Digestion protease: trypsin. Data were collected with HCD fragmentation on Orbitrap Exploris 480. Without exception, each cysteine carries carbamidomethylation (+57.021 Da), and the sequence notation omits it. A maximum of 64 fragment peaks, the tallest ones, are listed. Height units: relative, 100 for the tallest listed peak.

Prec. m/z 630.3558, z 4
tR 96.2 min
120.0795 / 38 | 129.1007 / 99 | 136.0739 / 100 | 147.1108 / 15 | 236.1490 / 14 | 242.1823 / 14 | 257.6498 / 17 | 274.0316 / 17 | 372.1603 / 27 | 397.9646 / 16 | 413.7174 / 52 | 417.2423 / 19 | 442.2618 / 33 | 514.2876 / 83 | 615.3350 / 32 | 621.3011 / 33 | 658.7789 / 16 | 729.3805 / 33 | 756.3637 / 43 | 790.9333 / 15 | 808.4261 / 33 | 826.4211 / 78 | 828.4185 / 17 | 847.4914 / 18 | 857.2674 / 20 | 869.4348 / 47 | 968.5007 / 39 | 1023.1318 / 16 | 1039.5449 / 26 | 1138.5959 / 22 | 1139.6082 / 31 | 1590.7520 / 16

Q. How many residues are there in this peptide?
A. Residue count: 23.

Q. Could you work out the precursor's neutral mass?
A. Neutral mass: 2517.394 Da; formula: (m/z − 1.00728) × 4.

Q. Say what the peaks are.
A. 136.0739 imm(Y), 242.1823 internal IK, 257.6498 y4^2, 372.1603 b3, 413.7174 y7^2, 417.2423 y3, 442.2618 internal IKEA, 514.2876 y4, 615.3350 y5, 729.3805 y6, 756.3637 b7, 808.4261 y7-H2O, 826.4211 y7, 869.4348 b8, 968.5007 b9, 1039.5449 b10, 1138.5959 b11, 1139.6082 y10

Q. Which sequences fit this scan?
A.
1. YAHIGDVIVAVIKEAIPNTPLER - 0.99

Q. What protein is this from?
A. Large ribosomal subunit protein uL14c (rpl14, P56792), residues 32 to 54.

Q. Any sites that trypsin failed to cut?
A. 1 found, after K13.